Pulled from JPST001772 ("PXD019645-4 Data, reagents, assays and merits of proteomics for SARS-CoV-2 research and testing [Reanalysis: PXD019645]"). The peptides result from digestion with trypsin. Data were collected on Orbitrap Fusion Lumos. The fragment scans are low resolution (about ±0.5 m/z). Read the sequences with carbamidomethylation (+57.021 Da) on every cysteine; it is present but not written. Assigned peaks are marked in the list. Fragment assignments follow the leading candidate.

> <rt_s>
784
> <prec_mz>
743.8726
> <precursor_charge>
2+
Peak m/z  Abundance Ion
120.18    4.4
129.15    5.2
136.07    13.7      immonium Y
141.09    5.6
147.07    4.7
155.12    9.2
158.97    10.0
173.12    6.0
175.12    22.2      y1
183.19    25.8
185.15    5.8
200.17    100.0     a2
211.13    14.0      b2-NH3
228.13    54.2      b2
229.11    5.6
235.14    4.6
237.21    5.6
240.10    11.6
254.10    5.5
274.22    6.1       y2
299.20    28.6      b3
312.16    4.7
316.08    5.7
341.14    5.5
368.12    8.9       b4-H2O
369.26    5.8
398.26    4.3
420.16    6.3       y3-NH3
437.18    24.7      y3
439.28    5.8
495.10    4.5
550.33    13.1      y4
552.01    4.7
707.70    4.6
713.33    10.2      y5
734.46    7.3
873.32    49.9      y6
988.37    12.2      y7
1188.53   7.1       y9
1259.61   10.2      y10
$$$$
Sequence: NLASLDCYIYVR
Confidence in the match: 99%
Lower-ranked matches: none found
Formula: C66H103N17O20S | Share of listed intensity explained: 70% | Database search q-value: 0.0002 | Order not fixed by the main ion series: N1-L2, S4-L5